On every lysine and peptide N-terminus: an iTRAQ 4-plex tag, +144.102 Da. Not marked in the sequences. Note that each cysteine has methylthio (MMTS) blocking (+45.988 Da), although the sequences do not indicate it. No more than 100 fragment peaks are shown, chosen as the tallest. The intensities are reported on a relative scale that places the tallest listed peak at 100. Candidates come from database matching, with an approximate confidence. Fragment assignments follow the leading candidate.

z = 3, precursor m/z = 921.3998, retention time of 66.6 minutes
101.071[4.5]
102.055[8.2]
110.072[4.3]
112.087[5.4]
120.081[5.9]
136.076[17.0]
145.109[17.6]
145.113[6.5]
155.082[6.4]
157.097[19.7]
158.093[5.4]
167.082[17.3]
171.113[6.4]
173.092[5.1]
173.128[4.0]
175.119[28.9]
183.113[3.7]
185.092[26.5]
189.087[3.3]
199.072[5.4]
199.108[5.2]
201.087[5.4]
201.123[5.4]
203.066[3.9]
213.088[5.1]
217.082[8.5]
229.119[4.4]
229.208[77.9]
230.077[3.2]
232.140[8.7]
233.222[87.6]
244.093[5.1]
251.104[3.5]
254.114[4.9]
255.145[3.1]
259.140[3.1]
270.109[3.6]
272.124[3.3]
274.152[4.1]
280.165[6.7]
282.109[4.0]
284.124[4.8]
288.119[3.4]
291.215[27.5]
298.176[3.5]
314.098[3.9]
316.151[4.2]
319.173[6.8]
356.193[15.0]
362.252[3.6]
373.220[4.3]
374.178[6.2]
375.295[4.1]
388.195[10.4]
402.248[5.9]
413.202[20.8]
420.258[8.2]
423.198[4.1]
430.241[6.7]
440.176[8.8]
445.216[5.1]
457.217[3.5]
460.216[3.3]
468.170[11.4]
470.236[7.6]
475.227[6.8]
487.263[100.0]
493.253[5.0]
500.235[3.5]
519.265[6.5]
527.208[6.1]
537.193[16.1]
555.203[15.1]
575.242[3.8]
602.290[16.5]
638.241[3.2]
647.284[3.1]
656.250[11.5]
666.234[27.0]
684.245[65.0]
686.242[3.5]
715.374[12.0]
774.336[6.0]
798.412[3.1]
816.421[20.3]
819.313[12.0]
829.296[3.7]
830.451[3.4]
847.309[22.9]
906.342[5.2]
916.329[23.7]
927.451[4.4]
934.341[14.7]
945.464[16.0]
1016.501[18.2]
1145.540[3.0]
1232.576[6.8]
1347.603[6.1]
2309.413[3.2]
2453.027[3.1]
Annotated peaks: {"175.119": "y1 +R", "373.220": "y3 +PT", "430.241": "y4 +G", "487.263": "y5 +G", "602.290": "y6 +D", "715.374": "y7 +L", "816.421": "y8 +T", "945.464": "y9 +E", "1016.501": "y10 +A", "1145.540": "y11 +E", "1232.576": "y12 +S", "1347.603": "y13 +D", "232.140": "b1 +S", "319.173": "b2 +S", "468.170": "b3 +C", "555.203": "b4 +S", "684.245": "b5 +E", "847.309": "b6 +Y", "934.341": "b7 +S", "158.093": "y1-17", "259.140": "y2-17", "356.193": "y3-17", "470.236": "y5-17", "798.412": "y8-18", "927.451": "y9-18", "537.193": "b4-18", "666.234": "b5-18", "829.296": "b6-18", "916.329": "b7-18", "440.176": "a3", "527.208": "a4", "656.250": "a5", "819.313": "a6", "906.342": "a7", "155.082": "GP internal", "157.097": "SP-28 internal", "167.082": "SP-18 internal", "171.113": "PT-28 internal", "173.092": "EA-28 internal", "173.128": "SL-28 internal", "183.113": "SL-18 internal", "185.092": "SP internal", "189.087": "SE-28 internal", "199.072": "SE-18 internal", "199.108": "PT internal", "201.087": "EA internal", "201.123": "SL internal", "203.066": "DS internal", "217.082": "SE internal", "229.119": "LD internal", "230.077": "DGG internal", "251.104": "YS internal", "254.114": "SPS-18 internal", "270.109": "SEA-18 internal", "272.124": "SPS internal", "280.165": "PSL-18 internal", "288.119": "SEA internal", "298.176": "PSL internal", "316.151": "SLD internal", "413.202": "PSLD internal", "500.235": "PSLDS internal", "102.055": "imm. E", "112.087": "imm. R-17", "136.076": "imm. Y", "145.109": "intact tag"}
Best hit: SSCSEYSPSPSLDSEAETLDGGPTR
Reliability: 99%
Mods: only the fixed ones
Precursor mass error: -1.5 ppm
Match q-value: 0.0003
Residues the ladder does not order: P8-L12, P23-T24

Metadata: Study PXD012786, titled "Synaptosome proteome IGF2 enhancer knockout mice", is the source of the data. Biological source: Mus musculus. An enhancer in the IGF2 locus found hypomethylated in neurons of people with major psychosis was deleted in mice to test its role in dopamine function. Striatal synaptosomes from wild-type and Igf2 enhancer knockout mice (two pools of three mice per genotype) were compared by iTRAQ 4-plex quantitative proteomics. The peptides result from digestion with trypsin. Mass spectrometer used: Q Exactive.